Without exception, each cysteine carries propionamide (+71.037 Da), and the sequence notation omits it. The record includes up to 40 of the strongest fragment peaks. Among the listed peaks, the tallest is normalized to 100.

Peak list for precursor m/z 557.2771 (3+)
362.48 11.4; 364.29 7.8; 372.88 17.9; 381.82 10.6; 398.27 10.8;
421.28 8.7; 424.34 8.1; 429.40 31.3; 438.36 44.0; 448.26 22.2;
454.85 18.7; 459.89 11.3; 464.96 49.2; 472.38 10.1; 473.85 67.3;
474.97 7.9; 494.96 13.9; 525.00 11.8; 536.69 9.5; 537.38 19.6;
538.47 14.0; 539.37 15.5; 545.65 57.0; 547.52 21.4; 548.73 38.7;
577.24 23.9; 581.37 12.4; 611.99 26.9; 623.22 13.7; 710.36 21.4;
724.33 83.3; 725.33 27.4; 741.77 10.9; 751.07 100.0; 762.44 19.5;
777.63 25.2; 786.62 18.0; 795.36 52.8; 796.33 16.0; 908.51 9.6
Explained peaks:
m/z 448.26: y4
m/z 381.82: y7(2+)
m/z 438.36: y8(2+)
m/z 494.96: y9(2+)
m/z 545.65: y10(2+)
m/z 581.37: b6
m/z 795.36: b8
m/z 398.27: b8(2+)
m/z 908.51: b9
m/z 454.85: b9(2+)
m/z 611.99: b12(2+)
m/z 762.44: y7 or b15(2+)
m/z 796.33: b8+i
ID: PADTPVTLLAQDEDGK
Confidence: 65%

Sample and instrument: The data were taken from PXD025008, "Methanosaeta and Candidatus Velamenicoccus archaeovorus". Conditions of this sample: run type: fraction series; organism: Methanosaeta and Candidatus Velamenicoccus archaeovorus (enrichment culture); material: cells; medium: methanogenic medium with limonene as carbon source; extract: 10 000 S pellet (10kS cells); fraction: gel slice 02. Digestion was done with trypsin. MS instrument: LTQ Orbitrap Velos | fragmentation: CID. MS2 resolution: low (0.5 m/z tolerance).